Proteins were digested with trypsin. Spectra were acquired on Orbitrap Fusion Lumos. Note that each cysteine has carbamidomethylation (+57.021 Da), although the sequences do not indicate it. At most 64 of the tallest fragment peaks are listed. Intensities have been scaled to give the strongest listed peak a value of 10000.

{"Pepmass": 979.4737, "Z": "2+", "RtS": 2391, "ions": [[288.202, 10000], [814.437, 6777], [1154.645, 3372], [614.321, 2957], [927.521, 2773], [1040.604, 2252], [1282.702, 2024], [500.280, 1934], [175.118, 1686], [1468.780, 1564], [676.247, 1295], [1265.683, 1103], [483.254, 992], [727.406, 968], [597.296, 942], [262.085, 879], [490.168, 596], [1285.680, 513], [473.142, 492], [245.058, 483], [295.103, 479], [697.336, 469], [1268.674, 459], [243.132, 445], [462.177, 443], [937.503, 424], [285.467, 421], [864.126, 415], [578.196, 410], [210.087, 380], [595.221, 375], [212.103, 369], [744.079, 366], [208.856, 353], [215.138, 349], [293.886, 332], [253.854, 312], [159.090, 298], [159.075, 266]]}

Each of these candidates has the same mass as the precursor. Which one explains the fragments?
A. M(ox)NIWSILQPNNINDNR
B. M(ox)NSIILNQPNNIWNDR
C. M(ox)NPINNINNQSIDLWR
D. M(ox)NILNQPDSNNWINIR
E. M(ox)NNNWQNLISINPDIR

Which one? E, M(ox)NNNWQNLISINPDIR.

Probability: 99%
Marked peaks: 175.118 (y1 +R) | 288.202 (y2 +I) | 500.280 (y4 +PD) | 614.321 (y5 +N) | 727.406 (y6 +I) | 814.437 (y7 +S) | 927.521 (y8 +I) | 1040.604 (y9 +L) | 1154.645 (y10 +N) | 1282.702 (y11 +Q) | 1468.780 (y12 +W) | 262.085 (b2 +M(ox)N) | 490.168 (b4 +NN) | 676.247 (b5 +W) | 483.254 (y4-NH3) | 597.296 (y5-NH3) | 1265.683 (y11-NH3) | 245.058 (b2-NH3) | 473.142 (b4-NH3) | 462.177 (a4) | 212.103 (internal NP) | 159.090 (immonium W)